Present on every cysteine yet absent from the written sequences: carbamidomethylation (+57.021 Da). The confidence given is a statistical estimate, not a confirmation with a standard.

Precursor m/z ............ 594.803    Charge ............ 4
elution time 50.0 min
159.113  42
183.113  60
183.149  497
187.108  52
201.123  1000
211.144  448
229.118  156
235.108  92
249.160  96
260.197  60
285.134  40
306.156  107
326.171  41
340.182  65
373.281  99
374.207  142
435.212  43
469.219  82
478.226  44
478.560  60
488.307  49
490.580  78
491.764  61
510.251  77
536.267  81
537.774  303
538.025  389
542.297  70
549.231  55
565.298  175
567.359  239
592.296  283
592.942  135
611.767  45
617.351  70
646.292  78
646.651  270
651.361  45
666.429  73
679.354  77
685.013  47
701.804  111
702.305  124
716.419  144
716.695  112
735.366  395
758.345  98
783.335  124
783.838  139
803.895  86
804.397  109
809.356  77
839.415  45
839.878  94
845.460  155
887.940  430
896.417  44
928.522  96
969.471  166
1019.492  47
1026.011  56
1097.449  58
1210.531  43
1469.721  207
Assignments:
260.197  y2
373.281  y3
488.307  y4
617.351  y5
716.419  y6
845.460  y7
491.764  y8^2
565.298  y9^2
1469.721  y12
735.366  y12^2
490.580  y12^3
803.895  y13^2
536.267  y13^3
839.415  y14^2
887.940  y15^2
592.296  y15^3
969.471  y16^2
646.651  y16^3
1026.011  y17^2
716.695  y18^3
537.774  y18^4
229.118  b2
326.171  b3
201.123  a2
183.149  internal LP-CO
211.144  internal LP
285.134  internal FH
306.156  internal PAH
374.207  internal PLY
469.219  internal YPAH
542.297  internal PLYPA
646.292  internal PAHPQD
679.354  internal PLYPAH
538.025  y18^4 13C
804.397  y13^2 13C
Top candidate: DLPLYPAHPQDFHEVEDLIK
Assignment confidence: almost certain
Could also be: n/a
PTMs: none; Elemental formula: C110H162N26O33; Theoretical neutral mass: 2375.1798 Da; Matched intensity: 74%; Bond coverage: 15 of 19; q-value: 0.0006; Observed mass: 2375.183 Da; Cleavage: one end was not made by the enzyme

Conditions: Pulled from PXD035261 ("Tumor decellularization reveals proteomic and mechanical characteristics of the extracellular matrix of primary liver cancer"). Source organism: Homo sapiens. The digesting enzyme was trypsin. Spectra were acquired by HCD fragmentation; the instrument was Orbitrap Fusion Lumos.